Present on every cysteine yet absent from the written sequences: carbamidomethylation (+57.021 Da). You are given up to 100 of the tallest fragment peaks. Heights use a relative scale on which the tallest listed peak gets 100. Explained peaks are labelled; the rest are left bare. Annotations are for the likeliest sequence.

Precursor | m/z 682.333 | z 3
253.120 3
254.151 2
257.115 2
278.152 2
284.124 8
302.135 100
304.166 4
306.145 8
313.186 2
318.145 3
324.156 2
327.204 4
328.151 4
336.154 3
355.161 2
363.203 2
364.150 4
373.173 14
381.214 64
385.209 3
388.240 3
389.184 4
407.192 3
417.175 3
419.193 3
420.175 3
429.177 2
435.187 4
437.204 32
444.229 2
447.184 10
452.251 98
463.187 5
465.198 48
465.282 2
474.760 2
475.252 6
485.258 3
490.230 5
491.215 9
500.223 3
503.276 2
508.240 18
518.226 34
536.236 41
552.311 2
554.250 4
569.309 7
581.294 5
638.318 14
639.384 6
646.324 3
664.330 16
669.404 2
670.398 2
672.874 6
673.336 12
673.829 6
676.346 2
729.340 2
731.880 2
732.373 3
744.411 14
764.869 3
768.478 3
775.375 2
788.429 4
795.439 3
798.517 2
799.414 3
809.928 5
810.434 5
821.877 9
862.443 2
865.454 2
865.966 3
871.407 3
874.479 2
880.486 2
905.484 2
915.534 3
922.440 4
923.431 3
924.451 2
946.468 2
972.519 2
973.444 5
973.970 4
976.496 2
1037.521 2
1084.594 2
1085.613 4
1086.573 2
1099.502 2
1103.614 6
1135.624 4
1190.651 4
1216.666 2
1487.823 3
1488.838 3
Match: no peptide assigned
Precursor neutral mass: 2043.977 Da

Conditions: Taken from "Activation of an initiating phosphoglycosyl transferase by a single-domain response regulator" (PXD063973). The sample under study is from Myxococcus xanthus DK 1622. The sample: strain: DK1622 background; material: cells. Digestion enzyme: trypsin. Mass spectrometer: Orbitrap Exploris 480. Fragmentation method: HCD.